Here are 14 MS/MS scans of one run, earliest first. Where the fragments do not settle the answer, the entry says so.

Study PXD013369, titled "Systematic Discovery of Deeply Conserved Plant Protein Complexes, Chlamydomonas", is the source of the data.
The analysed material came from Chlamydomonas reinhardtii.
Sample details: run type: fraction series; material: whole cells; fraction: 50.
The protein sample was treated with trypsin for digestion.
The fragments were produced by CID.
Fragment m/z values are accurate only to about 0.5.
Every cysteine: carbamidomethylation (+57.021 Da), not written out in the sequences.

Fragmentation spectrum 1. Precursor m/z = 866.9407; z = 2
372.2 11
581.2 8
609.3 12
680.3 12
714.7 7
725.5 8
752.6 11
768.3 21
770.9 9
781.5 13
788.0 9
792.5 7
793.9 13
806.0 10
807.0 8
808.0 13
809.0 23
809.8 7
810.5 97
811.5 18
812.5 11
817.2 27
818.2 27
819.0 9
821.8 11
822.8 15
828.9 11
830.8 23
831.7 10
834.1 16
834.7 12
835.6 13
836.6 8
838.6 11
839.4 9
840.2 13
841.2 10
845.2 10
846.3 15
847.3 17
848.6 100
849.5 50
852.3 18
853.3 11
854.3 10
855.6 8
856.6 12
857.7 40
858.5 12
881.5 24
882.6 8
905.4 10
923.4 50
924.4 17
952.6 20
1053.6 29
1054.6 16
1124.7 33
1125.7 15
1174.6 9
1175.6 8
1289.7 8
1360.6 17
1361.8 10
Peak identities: y8+ at 810.5 | b12+ at 923.4 | precursor-H2O++ at 857.7 | y12+ at 1124.7 | y11+ at 1053.6 | y9+ at 881.5 | y10+ at 952.6 | y8+ iso1 at 811.5 | b11+ at 852.3 | b12+ iso1 at 924.4 | y11+ iso1 at 1054.6 | y12+ iso1 at 1125.7 | b10+ at 781.5 | b9+ at 680.3 | b8+ at 609.3 | b11+ iso1 at 853.3 | y17++ at 752.6 | b12-H2O+ at 905.4 | y18++ at 788.0 | y9+ iso1 at 882.6 | a8+ at 581.2 | y8-H2O+ at 792.5
Likeliest peptide: ASAGGAGHATAAPPEVAAAR - highly likely

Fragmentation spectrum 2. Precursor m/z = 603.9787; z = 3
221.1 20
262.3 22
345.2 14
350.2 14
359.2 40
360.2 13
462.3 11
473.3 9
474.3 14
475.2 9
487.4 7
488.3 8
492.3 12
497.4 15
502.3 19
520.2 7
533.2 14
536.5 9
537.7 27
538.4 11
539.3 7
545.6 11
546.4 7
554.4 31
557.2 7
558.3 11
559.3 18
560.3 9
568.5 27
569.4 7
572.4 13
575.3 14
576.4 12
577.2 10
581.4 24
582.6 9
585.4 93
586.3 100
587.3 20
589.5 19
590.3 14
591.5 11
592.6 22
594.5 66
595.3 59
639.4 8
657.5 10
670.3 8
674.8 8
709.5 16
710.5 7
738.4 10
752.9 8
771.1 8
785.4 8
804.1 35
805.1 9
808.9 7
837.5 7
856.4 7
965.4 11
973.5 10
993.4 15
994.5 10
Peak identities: b3-NH3+ at 350.2 | y5+ at 533.2 | y11++ at 572.4 | y4+ at 462.3 | b7+ at 738.4 | y9+ at 973.5 | b12++ or a6+ at 639.4 | y15++ at 771.1 | b15++ at 752.9 | y6+ at 670.3 | b13++ at 674.8 | y7+ at 785.4 | y9++ at 487.4 | b8+ at 837.5
Likeliest peptide: LRPVNSAVGMDHAGVMR - highly likely

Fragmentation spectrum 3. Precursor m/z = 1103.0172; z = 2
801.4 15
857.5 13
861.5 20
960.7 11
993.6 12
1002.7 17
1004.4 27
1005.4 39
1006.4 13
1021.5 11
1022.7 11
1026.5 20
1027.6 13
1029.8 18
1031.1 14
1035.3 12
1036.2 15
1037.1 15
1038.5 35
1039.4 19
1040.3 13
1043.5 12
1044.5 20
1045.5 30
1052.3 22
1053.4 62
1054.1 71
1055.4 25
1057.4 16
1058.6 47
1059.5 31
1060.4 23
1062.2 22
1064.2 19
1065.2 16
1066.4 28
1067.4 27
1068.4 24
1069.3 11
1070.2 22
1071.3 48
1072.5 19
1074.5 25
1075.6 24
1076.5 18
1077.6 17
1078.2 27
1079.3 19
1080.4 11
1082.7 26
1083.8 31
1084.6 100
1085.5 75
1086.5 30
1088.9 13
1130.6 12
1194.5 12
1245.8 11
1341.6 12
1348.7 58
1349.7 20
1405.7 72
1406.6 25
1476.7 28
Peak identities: y17+ at 1405.7 | y16+ at 1348.7 | y18+ at 1476.7 | y17+ iso1 at 1406.6 | y12+ at 1026.5 | y16+ iso1 at 1349.7 | b9+ at 857.5 | y12+ iso1 at 1027.6 | b11-H2O+ at 993.6 | y14+ at 1194.5
Likeliest peptide: ISLQSEAAGPGPAGM[Oxidation]M[Oxidation]AGGGGAASK - highly likely

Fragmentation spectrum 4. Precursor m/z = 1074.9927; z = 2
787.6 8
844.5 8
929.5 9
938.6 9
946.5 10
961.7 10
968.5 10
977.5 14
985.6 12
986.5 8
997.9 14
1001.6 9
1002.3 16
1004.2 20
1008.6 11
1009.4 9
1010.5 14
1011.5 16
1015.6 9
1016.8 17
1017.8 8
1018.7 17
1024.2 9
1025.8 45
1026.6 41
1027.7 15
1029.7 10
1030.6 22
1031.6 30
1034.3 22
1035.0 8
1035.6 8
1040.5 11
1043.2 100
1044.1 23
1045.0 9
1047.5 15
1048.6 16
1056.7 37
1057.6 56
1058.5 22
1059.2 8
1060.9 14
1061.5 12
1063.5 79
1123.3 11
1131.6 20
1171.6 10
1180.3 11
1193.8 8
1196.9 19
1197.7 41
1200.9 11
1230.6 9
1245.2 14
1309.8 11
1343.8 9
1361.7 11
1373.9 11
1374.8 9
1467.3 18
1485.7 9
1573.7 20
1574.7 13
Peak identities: b10-H2O+ or y10-NH3+ at 1057.6 | y15+ at 1573.7 | y11+ at 1131.6 | b9+ or y19++ at 1018.7 | y15+ iso1 at 1574.7 | y13+ at 1361.7 | y18++ at 961.7 | b9-NH3+ at 1001.6 | y12+ at 1230.6 | b14+ at 1485.7 | y16++ at 844.5 | y15++ at 787.6
Likeliest peptide: INYANPDMVGHTGDM[Oxidation]AATVR - more likely than not / INYANPDM[Oxidation]VGHTGDMAATVR - less likely
The site of the modification is ambiguous.

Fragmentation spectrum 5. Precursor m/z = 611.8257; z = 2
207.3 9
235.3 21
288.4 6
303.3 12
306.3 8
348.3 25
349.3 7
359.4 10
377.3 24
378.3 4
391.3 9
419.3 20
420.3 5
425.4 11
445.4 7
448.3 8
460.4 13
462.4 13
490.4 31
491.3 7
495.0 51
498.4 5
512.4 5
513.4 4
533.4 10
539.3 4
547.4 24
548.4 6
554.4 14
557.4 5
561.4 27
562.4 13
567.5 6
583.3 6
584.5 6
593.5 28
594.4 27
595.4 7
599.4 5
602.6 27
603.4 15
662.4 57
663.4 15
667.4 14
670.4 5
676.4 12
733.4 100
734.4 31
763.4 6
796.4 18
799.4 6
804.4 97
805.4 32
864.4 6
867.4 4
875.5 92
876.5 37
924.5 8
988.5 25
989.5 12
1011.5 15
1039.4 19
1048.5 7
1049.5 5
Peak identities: y7+ at 733.4 | y8+ at 804.4 | y9+ at 875.5 | y6+ at 662.4 | y10++ at 495.0 | y9+ iso1 at 876.5 | y8+ iso1 at 805.4 | b5+ at 490.4 | y7+ iso1 at 734.4 | b6+ at 561.4 | y10+ at 988.5 | b3+ at 348.3 | y5+ at 547.4 | b2+ at 235.3 | b4+ at 419.3 | y6+ iso1 at 663.4 | a5+ at 462.4 | b6+ iso1 at 562.4 | y4+ at 460.4 | y10+ iso1 at 989.5 | b7+ at 676.4 | a6+ at 533.4 | y3+ at 359.4 | a2+ at 207.3 | a4+ at 391.3 | b5+ iso1 at 491.3 | b11+ at 1048.5 | y2+ at 288.4 | y5+ iso1 at 548.4 | b8+ at 763.4 | b9+ at 864.4 | b11+ iso1 at 1049.5 | b4+ iso1 at 420.3
Likeliest peptide: YAIAAADSTALR - almost certain

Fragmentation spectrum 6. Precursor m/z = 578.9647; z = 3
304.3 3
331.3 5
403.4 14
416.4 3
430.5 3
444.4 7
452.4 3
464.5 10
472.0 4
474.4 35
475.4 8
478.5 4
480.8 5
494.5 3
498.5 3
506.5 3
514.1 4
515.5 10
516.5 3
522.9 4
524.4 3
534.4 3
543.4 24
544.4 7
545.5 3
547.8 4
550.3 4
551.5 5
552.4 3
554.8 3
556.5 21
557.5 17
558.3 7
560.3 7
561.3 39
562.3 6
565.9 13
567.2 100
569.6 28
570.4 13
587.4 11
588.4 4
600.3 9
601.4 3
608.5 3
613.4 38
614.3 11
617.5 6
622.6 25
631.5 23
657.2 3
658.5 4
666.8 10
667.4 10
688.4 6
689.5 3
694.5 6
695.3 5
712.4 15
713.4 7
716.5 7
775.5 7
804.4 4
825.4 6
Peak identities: y4+ at 474.4 | b11-H2O++ at 622.6 | b11++ at 631.5 | y3+ at 403.4 | b10-H2O++ at 565.9 | y5+ at 587.4 | b12++ at 666.8 | b9-H2O++ at 515.5 | b5-NH3+ at 600.3 | y4+ iso1 at 475.4 | y7+ at 775.5 | y5+ iso1 at 588.4 | y2+ at 304.3 | b5-NH3+ iso1 at 601.4
Likeliest peptide: EKTEEELTSTIAVER - almost certain

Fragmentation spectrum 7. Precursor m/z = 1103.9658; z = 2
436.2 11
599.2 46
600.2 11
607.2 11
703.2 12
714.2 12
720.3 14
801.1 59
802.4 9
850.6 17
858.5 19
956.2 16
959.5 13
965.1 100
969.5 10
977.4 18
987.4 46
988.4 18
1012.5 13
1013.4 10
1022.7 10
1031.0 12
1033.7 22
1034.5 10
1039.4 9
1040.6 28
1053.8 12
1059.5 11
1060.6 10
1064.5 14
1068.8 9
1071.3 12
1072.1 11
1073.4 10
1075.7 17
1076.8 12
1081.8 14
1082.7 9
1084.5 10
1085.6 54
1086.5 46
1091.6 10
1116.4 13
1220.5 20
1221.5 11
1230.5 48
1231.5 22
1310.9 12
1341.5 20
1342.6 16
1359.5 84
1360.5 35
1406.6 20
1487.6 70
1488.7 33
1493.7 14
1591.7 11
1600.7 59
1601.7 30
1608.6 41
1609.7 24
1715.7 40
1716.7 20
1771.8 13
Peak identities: y15++ at 965.1 | y10+ at 1359.5 | y11+ at 1487.6 | y12+ at 1600.7 | y12++ or y6+ at 801.1 | y9+ at 1230.5 | y4+ at 599.2 | y7+ at 987.4 | b13+ at 1608.6 | y13+ at 1715.7 | y10+ iso1 at 1360.5 | y11+ iso1 at 1488.7 | y12+ iso1 at 1601.7 | b13+ iso1 at 1609.7 | y9+ iso1 at 1231.5 | b11+ at 1406.6 | y13+ iso1 at 1716.7 | y10-H2O+ at 1341.5 | b10+ at 1220.5 | y13++ at 858.5 | y7+ iso1 at 988.4 | b8+ at 977.4 | y10-H2O+ iso1 at 1342.6 | b6+ at 720.3 | b12+ at 1493.7 | b8-H2O+ at 959.5 | b14+ at 1771.8 | y8+ at 1116.4 | b6-NH3+ at 703.2 | y5+ at 714.2 | b16++ at 1031.0 | b5+ at 607.2 | b10+ iso1 at 1221.5 | y3+ at 436.2 | y4+ iso1 at 600.2 | b13-NH3+ at 1591.7 | y16++ at 1022.7 | b9+ at 1091.6
Likeliest peptide: YDNVDLKENEWSDYCEK - almost certain

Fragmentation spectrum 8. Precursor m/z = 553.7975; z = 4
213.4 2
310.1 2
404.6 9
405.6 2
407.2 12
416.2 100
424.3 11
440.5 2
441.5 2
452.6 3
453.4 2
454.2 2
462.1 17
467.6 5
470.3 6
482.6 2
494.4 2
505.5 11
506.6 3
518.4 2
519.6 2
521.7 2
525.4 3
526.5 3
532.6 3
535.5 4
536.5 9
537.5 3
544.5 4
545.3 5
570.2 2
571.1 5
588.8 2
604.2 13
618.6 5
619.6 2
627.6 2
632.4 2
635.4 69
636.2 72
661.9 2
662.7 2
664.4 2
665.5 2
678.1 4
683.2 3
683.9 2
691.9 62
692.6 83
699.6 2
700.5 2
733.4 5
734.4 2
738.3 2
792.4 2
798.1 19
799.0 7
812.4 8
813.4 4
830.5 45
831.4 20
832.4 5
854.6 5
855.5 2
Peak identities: y8++ at 416.2 | b12++ at 635.4 | b13++ at 691.9 | y8+ at 830.5 | y8+ iso1 at 831.4 | b15++ at 798.1 | b13+++ at 462.1 | b12+++ at 424.3 | y5+ at 505.5 | y4+ at 404.6 | y7+ at 733.4 | b11++ at 571.1 | b16++ at 854.6 | y6+ at 618.6 | y5+ iso1 at 506.6 | y7+ iso1 at 734.4 | y4+ iso1 at 405.6 | y6+ iso1 at 619.6
Likeliest peptide: KVSASVATHMQELPDLTGSIK - almost certain

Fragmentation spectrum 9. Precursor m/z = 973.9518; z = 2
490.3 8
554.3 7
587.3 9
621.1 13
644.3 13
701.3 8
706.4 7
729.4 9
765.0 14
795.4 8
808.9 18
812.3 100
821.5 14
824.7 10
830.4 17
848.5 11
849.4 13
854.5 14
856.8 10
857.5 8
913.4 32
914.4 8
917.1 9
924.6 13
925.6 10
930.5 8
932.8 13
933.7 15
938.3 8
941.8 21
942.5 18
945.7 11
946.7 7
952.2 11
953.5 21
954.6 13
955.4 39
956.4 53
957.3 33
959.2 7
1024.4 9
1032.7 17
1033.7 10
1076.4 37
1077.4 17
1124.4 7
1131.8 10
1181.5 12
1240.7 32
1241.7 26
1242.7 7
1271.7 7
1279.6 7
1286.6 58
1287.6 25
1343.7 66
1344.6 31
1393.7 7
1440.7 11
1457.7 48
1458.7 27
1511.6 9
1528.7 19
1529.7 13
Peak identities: y6-H2O+ or y14-H2O++ at 812.3 | y11+ at 1343.7 | y10+ at 1286.6 | y12+ at 1457.7 | y8+ at 1076.4 | y11+ iso1 at 1344.6 | y12+ iso1 at 1458.7 | y10+ iso1 at 1287.6 | b10-NH3+ at 953.5 | y13+ at 1528.7 | y6+ at 830.4 | y8+ iso1 at 1077.4 | b9-NH3+ at 854.5 | y14++ at 821.5 | y13++ at 765.0 | b10-NH3+ iso1 at 954.6 | b7-NH3+ at 644.3 | y13+ iso1 at 1529.7 | y12-NH3+ at 1440.7 | y13-NH3+ at 1511.6 | y12++ at 729.4 | b6-NH3+ at 587.3 | y5+ at 701.3 | b5+ at 490.3 | b13+ at 1393.7 | y4+ at 554.3 | y7-H2O+ at 959.2
Likeliest peptide: AYALANGPIVM[Oxidation]EM[Oxidation]DTYR - almost certain

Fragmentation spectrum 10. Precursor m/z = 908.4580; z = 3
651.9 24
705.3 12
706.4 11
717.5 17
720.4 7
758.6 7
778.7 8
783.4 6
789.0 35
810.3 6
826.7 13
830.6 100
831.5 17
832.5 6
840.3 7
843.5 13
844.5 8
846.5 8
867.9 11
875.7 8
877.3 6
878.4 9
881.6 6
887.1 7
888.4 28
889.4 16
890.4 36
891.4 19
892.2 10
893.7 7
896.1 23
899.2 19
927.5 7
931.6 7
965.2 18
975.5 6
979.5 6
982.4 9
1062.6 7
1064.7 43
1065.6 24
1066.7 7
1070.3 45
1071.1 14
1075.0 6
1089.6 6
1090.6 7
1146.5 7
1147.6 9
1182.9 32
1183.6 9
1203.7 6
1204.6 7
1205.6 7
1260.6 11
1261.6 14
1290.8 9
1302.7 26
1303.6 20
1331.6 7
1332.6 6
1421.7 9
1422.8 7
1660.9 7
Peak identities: y14++ at 830.6 | y19++ at 1070.3 | b10+ at 1064.7 | y21+++ at 789.0 | y21++ at 1182.9 | y11+ at 1302.7 | b10+ iso1 at 1065.6 | y11++ at 651.9 | y11+ iso1 at 1303.6 | y17++ at 965.2 | y12++ at 717.5 | y22+++ at 826.7 | b13+ at 1421.7 | b12+ at 1290.8 | b13+ iso1 at 1422.8 | y9+ at 1090.6 | b9-H2O+ at 931.6
Likeliest peptide: VFLPKPLPGDPEMPDEELEESAKR - highly likely

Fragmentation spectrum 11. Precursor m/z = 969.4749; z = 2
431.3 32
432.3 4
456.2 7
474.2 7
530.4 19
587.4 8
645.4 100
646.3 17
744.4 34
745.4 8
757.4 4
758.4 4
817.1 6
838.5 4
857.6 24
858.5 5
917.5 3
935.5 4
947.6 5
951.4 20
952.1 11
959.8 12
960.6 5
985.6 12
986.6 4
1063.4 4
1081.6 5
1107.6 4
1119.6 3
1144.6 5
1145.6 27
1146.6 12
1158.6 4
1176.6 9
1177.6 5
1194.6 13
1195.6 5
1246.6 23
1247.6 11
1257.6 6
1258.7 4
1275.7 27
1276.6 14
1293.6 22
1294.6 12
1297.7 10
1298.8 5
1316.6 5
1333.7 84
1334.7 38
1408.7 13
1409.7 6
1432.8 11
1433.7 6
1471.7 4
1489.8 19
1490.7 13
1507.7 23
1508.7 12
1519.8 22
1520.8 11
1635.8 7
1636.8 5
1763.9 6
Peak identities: y5+ at 645.4 | y11+ at 1333.7 | y11+ iso1 at 1334.7 | y6+ at 744.4 | y3+ at 431.3 | y9+ at 1145.6 | b12-H2O+ at 1275.7 | y7+ at 857.6 | y10+ at 1246.6 | b14+ at 1507.7 | b12+ at 1293.6 | y13+ at 1519.8 | b14-H2O+ at 1489.8 | y4+ at 530.4 | y5+ iso1 at 646.3 | b11+ at 1194.6 | b13+ at 1408.7 | b14+ iso1 at 1508.7 | y8+ at 985.6 | b12+ iso1 at 1294.6 | y9+ iso1 at 1146.6 | y12+ at 1432.8 | y10+ iso1 at 1247.6 | y13+ iso1 at 1520.8 | b11-H2O+ at 1176.6 | y6+ iso1 at 745.4 | b6-H2O+ at 587.4 | b15+ at 1635.8 | y14++ at 817.1 | y12+ iso1 at 1433.7 | b13+ iso1 at 1409.7 | b11+ iso1 at 1195.6 | y11-NH3+ at 1316.6 | b10+ at 1081.6 | precursor-H2O++ at 960.6 | y7+ iso1 at 858.5 | b15+ iso1 at 1636.8 | b10-H2O+ at 1063.4 | y3+ iso1 at 432.3 | y8+ iso1 at 986.6 | b9-H2O+ at 935.5
Likeliest peptide: SSMISVSTCQLVDVQQR - almost certain

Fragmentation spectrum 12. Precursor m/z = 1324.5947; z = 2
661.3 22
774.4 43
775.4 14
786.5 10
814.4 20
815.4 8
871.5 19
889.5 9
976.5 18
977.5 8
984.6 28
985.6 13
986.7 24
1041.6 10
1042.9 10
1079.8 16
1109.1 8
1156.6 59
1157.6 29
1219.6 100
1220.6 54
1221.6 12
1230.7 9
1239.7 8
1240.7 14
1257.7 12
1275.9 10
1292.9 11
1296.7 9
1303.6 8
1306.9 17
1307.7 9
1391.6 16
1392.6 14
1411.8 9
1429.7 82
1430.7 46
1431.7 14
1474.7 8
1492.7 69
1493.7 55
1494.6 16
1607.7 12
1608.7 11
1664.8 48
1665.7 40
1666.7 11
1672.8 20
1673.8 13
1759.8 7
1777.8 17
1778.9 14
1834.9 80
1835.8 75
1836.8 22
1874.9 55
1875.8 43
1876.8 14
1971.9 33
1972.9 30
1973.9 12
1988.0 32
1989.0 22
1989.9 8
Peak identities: y10+ at 1219.6 | b14+ at 1429.7 | y17+ at 1834.9 | y17+ iso1 at 1835.8 | y13+ at 1492.7 | b11+ at 1156.6 | b18+ at 1874.9 | y13+ iso1 at 1493.7 | y10+ iso1 at 1220.6 | y15+ at 1664.8 | b14+ iso1 at 1430.7 | b18+ iso1 at 1875.8 | y6+ at 774.4 | y15+ iso1 at 1665.7 | y18+ at 1971.9 | b19+ at 1988.0 | y18+ iso1 at 1972.9 | b11+ iso1 at 1157.6 | b9+ at 984.6 | y18++ at 986.7 | b19+ iso1 at 1989.0 | y5+ at 661.3 | b16+ at 1672.8 | b7+ at 814.4 | b8+ at 871.5 | y8+ at 976.5 | y16+ at 1777.8 | y12+ at 1391.6 | y6+ iso1 at 775.4 | y16+ iso1 at 1778.9 | y12+ iso1 at 1392.6 | b9+ iso1 at 985.6 | b16+ iso1 at 1673.8 | y14+ at 1607.7 | b12+ at 1257.7 | y14+ iso1 at 1608.7 | a7+ at 786.5 | b10+ at 1041.6 | y7+ at 889.5 | b14-H2O+ at 1411.8 | y22++ at 1230.7 | b13-H2O+ at 1296.7 | b12-H2O+ at 1239.7 | y8+ iso1 at 977.5 | y13-H2O+ at 1474.7 | b7+ iso1 at 815.4
Likeliest peptide: STMIMLHGLGDTGDGWSDIGYMYK - almost certain

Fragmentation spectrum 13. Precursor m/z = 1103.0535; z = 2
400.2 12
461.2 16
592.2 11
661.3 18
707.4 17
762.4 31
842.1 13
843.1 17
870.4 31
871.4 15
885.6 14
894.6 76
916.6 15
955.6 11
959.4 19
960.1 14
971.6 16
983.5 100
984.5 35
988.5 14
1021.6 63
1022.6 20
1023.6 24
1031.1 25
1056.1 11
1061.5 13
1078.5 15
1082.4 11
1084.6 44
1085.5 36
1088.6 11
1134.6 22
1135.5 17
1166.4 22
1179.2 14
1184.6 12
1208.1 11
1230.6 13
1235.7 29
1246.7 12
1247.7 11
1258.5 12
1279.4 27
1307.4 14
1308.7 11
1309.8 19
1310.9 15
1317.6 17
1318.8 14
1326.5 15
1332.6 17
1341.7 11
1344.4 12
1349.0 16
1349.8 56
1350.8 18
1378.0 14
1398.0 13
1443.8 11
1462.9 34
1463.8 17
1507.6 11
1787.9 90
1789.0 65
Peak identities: y16+ at 1787.9 | y16++ at 894.6 | y16+ iso1 at 1789.0 | y9+ at 1021.6 | y12+ at 1349.8 | y13+ at 1462.9 | y7+ at 762.4 | y11+ at 1235.7 | y10+ at 1134.6 | y9+ iso1 at 1022.6 | y6+ at 661.3 | y12+ iso1 at 1350.8 | y10+ iso1 at 1135.5 | y13+ iso1 at 1463.8 | y12-NH3+ at 1332.6 | y4+ at 461.2 | b12-H2O+ at 1326.5 | b11+ at 1184.6 | b4-H2O+ at 400.2 | b13+ at 1443.8
Likeliest peptide: GCTVPDIINTICVTSIQASR - almost certain

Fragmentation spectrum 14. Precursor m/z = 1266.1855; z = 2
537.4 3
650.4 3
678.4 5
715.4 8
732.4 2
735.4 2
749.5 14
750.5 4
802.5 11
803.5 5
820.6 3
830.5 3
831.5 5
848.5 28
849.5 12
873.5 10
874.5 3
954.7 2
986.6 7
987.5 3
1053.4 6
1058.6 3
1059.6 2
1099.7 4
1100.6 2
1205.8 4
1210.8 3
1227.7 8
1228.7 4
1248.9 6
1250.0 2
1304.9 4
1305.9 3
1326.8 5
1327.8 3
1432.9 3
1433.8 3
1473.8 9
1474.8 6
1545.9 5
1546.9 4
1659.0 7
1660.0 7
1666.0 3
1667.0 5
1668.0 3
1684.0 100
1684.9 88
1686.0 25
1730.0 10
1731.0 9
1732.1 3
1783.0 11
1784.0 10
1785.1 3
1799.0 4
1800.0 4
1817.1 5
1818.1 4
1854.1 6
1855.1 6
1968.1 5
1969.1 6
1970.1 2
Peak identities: y15+ at 1684.0 | y15+ iso1 at 1684.9 | b8+ at 848.5 | b7+ at 749.5 | b8+ iso1 at 849.5 | y16+ at 1783.0 | y7+ at 802.5 | y16+ iso1 at 1784.0 | b16+ at 1730.0 | y8+ at 873.5 | y13+ at 1473.8 | b16+ iso1 at 1731.0 | y11+ at 1227.7 | y6+ at 715.4 | b15+ at 1659.0 | y9+ at 986.6 | b15+ iso1 at 1660.0 | y17+ iso1 at 1855.1 | y17+ at 1854.1 | y18+ iso1 at 1969.1 | y13+ iso1 at 1474.8 | b6+ at 678.4 | y15-NH3+ at 1667.0 | b17+ at 1817.1 | y7+ iso1 at 803.5 | b8-NH3+ at 831.5 | y18+ at 1968.1 | y12+ at 1326.8 | b14+ at 1545.9 | b17+ iso1 at 1818.1 | y11+ iso1 at 1228.7 | b7+ iso1 at 750.5 | b12+ at 1304.9 | b14+ iso1 at 1546.9 | y10+ at 1099.7 | b11+ at 1205.8 | b17-H2O+ at 1799.0 | y12+ iso1 at 1327.8 | a8+ at 820.6 | b13+ at 1432.9 | a6+ at 650.4 | y8+ iso1 at 874.5 | y15-H2O+ at 1666.0 | b13+ iso1 at 1433.8 | y9+ iso1 at 987.5 | b8-H2O+ at 830.5 | b12+ iso1 at 1305.9 | b10+ at 1058.6 | y15-NH3+ iso1 at 1668.0 | y11-NH3+ at 1210.8 | b7-NH3+ at 732.4 | y10+ iso1 at 1100.6 | b10+ iso1 at 1059.6
Likeliest peptide: VVIDHNAVPIFVQLLASPNDDVR - almost certain